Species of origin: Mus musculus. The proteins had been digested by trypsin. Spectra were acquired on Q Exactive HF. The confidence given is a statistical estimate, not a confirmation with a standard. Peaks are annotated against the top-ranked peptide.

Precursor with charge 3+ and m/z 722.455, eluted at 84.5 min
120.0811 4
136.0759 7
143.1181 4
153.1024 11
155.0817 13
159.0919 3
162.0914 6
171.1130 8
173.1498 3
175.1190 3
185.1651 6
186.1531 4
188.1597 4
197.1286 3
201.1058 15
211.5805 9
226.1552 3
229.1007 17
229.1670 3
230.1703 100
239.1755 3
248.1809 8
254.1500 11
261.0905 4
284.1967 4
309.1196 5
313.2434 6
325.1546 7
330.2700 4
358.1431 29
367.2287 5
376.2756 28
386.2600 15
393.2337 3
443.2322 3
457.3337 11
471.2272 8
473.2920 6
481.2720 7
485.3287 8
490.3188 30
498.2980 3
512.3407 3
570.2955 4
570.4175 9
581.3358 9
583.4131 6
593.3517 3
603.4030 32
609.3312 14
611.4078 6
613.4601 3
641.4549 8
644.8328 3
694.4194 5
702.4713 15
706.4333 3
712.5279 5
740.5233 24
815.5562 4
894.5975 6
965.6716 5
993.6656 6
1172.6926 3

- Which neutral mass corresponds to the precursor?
  Using (m/z − 1.00728) × 3, the mass is 2164.343 Da.

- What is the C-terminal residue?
  The residue is lysine (K).

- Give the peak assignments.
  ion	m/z
y_1	376.2756
y_2	490.3188
y_3	603.4030
y_4	702.4713
y_5	815.5562
y_8	1172.6926
b_2	171.1130
b_3	284.1967
b_5	740.5233
b_7	894.5975
b_8	993.6656
y_2-NH3	473.2920
b_2-H2O	153.1024
a_2	143.1181
a_5	712.5279
a_8	965.6716
internal PGV	254.1500
internal PME	358.1431
internal PMEI	471.2272
internal K[TMT6plex]PG	512.3407
internal PMEIV	570.2955
internal IVK[TMT6plex]	570.4175
internal VK[TMT6plex]PG	611.4078
internal AIVK[TMT6plex]	641.4549
cleaved tag	230.1703

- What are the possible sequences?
  1. VAIVK[TMT6plex]PGVPMEIVLNK[TMT6plex] | confident, 99%